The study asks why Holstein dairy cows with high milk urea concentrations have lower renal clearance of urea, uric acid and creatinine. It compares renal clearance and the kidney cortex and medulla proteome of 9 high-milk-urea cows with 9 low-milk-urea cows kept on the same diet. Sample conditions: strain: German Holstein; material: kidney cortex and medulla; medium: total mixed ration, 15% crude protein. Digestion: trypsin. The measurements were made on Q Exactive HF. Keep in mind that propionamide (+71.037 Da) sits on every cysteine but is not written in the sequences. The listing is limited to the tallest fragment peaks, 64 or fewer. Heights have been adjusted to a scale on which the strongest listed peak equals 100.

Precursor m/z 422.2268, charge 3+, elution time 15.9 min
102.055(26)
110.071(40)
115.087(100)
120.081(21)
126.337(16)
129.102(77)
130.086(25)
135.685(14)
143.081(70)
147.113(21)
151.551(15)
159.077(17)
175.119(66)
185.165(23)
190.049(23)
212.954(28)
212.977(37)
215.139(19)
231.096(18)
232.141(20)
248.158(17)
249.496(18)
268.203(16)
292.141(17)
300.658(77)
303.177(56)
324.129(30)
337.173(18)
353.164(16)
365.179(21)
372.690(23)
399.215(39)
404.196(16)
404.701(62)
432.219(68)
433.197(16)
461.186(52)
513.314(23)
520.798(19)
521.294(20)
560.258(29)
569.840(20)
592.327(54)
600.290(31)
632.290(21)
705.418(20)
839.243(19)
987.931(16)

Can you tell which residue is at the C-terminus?
Lysine [K].

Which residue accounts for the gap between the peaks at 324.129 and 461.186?
Gap 137.057: histidine (H), residue mass 137.059.

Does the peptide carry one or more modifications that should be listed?
The answer is no.

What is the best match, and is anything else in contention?
1) DHAHVLAVSSTK 0.99

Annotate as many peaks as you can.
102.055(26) [?]
110.071(40) [imm(H)]
115.087(100) [?]
120.081(21) [?]
126.337(16) [?]
129.102(77) [y1-H2O]
130.086(25) [y1-NH3]
135.685(14) [?]
143.081(70) [?]
147.113(21) [y1]
151.551(15) [?]
159.077(17) [?]
175.119(66) [?]
185.165(23) [?]
190.049(23) [?]
212.954(28) [?]
212.977(37) [?]
215.139(19) [?]
231.096(18) [b4^2]
232.141(20) [?]
248.158(17) [y2]
249.496(18) [?]
268.203(16) [?]
292.141(17) [?]
300.658(77) [?]
303.177(56) [?]
324.129(30) [b3]
337.173(18) [b6^2]
353.164(16) [?]
365.179(21) [?]
372.690(23) [b7^2]
399.215(39) [?]
404.196(16) [?]
404.701(62) [?]
432.219(68) [?]
433.197(16) [?]
461.186(52) [b4]
513.314(23) [?]
520.798(19) [?]
521.294(20) [y5]
560.258(29) [b5]
569.840(20) [?]
592.327(54) [y6]
600.290(31) [?]
632.290(21) [?]
705.418(20) [y7]
839.243(19) [?]
987.931(16) [?]

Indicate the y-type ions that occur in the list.
y1, y2, y5, y6 and y7.

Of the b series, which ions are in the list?
b3, b4, b5, b6 and b7.